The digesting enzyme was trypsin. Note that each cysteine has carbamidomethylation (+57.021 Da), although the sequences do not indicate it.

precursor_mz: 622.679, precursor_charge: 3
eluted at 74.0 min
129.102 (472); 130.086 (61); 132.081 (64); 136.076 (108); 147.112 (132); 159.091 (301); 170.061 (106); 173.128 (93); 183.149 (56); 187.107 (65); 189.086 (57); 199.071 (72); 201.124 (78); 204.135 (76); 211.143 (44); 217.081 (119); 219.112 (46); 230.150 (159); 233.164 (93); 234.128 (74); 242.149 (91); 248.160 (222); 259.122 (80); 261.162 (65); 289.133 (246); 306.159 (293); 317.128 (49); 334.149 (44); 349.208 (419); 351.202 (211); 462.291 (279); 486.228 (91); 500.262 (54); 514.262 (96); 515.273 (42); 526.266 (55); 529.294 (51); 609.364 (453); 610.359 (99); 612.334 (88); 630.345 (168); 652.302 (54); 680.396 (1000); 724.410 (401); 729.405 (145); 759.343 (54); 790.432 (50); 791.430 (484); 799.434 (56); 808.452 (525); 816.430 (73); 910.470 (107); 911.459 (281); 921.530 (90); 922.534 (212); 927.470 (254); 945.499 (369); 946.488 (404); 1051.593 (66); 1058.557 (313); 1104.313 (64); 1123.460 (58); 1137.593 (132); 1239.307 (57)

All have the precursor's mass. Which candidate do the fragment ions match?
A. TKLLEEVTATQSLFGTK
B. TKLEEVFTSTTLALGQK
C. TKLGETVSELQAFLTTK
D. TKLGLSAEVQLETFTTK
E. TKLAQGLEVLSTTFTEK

C

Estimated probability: 99%
Assigned peaks:
| m/z | ion |
|---|---|
| 680.396 | y6+ |
| 808.452 | y7+ |
| 791.430 | y7-NH3+ |
| 129.102 | y1-H2O+ |
| 609.364 | y5+ |
| 349.208 | y3+ |
| 945.499 | b9+ |
| 1058.557 | b10+ |
| 462.291 | y4+ |
| 927.470 | b9-H2O+ |
| 248.160 | y2+ |
| 630.345 | b6+ |
| 230.150 | b2+ |
| 729.405 | b7+ |
| 1137.593 | y10+ |
| 147.112 | y1+ |
| 217.081 | int SE |
| 173.128 | int TV-CO |
| 242.149 | int LQ |
| 921.530 | y8+ |
| 612.334 | b6-H2O+ |
| 201.124 | int TV |
| 816.430 | b8+ |
| 199.071 | int SE-H2O |
| 187.107 | int VS |
| 130.086 | y1-NH3+ |
| 189.086 | int SE-CO |
| 799.434 | b8-NH3+ |
| 529.294 | b5+ |
| 790.432 | y7-H2O+ |
| 219.112 | int AF |